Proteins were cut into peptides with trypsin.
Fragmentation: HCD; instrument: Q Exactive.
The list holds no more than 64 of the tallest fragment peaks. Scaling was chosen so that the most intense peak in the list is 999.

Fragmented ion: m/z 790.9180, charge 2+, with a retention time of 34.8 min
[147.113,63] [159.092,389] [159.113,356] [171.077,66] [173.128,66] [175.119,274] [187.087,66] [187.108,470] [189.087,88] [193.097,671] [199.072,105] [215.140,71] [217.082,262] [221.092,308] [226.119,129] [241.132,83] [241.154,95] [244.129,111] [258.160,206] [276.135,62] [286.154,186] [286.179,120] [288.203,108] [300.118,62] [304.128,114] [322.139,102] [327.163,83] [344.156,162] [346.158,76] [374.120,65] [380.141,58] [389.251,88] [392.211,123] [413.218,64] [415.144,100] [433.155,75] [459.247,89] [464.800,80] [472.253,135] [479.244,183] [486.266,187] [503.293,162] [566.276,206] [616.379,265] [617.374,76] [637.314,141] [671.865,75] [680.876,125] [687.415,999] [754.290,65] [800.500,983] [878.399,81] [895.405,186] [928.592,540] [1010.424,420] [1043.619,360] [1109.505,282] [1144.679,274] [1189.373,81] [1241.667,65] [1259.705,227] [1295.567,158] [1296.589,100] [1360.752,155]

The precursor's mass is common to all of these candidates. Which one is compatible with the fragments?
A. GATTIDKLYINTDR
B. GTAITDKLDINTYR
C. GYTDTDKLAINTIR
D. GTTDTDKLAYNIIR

C.

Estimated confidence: 0.99
Peak assignments: 175.12 y1; 288.20 y2; 389.25 y3; 503.29 y4; 616.38 y5; 687.42 y6; 800.50 y7; 928.59 y8; 464.80 y8++; 1043.62 y9; 1144.68 y10; 1259.71 y11; 1360.75 y12; 680.88 y12++; 221.09 b2; 322.14 b3; 486.27 y4-NH3; 671.87 y12-H2O++; 304.13 b3-H2O; 193.10 a2; 189.09 int(TD-CO); 199.07 int(TD-H2O); 215.14 int(TI); 217.08 int(TD); 244.13 int(DK); 433.16 int(TDTD)